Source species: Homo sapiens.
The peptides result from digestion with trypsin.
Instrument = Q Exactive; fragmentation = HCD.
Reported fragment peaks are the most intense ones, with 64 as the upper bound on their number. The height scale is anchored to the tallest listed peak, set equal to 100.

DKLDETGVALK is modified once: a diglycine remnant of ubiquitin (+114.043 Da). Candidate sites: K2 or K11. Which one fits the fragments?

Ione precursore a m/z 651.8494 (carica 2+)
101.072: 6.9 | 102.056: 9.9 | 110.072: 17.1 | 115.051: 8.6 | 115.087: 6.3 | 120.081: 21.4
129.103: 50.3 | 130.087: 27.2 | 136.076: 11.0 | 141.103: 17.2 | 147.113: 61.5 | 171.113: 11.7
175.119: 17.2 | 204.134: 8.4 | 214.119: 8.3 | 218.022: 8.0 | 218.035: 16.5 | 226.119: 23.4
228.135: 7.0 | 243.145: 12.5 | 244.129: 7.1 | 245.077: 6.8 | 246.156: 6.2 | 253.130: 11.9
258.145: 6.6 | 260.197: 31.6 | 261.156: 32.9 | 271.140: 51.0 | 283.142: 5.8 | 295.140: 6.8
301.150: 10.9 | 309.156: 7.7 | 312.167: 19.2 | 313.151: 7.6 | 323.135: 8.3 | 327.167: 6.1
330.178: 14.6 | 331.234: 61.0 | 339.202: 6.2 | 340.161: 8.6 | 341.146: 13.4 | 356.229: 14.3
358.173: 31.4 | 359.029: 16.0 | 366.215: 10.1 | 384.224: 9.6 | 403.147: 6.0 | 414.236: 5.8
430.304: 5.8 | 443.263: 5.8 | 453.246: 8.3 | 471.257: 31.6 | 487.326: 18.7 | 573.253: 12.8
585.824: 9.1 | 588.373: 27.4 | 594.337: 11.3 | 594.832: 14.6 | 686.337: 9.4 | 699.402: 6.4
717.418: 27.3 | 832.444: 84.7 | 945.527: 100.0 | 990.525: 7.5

The modified site is K2, giving DK[GG]LDETGVALK. K2 accounts for y1 at 147.113, y8 at 832.444 and y9 at 945.527, which K11 cannot do.

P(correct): 0.99
Matched peaks: 102.056 imm(E), 129.103 y1-H2O, 130.087 y1-NH3, 147.113 y1, 171.113 internal VA, 228.135 internal GVA, 245.077 internal DE, 258.145 internal TGV, 260.197 y2, 330.178 a2, 331.234 y3, 340.161 b2-H2O, 341.146 b2-NH3, 356.229 internal K[GG]L, 358.173 b2, 403.147 internal DETG, 430.304 y4, 443.263 a3, 453.246 b3-H2O, 471.257 b3, 487.326 y5, 585.824 y10-NH3 2+, 588.373 y6, 594.337 y10 2+, 699.402 y7-H2O, 717.418 y7, 832.444 y8, 945.527 y9